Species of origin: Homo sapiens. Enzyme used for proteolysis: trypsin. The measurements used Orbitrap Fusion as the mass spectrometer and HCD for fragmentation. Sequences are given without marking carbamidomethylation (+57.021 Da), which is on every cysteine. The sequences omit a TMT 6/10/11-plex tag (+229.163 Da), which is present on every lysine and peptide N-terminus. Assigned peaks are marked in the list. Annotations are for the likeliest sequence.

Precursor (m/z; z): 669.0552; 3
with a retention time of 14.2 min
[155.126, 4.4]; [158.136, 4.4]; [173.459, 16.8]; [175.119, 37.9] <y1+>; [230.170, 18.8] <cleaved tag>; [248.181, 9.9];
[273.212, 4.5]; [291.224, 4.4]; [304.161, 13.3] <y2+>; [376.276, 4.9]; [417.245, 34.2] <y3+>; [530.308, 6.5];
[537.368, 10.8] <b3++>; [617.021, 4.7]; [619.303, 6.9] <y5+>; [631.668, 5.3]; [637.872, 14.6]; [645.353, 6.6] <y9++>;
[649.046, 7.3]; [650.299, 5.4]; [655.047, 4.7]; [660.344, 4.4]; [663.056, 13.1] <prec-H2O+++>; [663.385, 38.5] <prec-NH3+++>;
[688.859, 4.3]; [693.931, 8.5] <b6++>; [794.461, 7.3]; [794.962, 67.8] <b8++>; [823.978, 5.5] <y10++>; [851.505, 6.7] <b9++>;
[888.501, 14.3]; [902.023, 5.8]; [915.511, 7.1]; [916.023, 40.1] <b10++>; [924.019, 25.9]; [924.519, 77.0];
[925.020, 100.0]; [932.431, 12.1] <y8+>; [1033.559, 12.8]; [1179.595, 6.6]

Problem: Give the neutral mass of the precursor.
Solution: Take the m/z, subtract 1.00728, multiply what remains by 3, and you get 2004.144 Da.

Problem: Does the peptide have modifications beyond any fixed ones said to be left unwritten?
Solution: No modification to report.

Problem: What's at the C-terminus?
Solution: Arginine, R.

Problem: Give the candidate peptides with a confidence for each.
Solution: EKKPSESDLER - confident, 99%

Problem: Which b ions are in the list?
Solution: b3, b6, b8, b9 and b10.

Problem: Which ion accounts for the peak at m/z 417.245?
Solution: m/z 417.245 is due to y3+, that is, the last 3 residues (LER), charge 1+.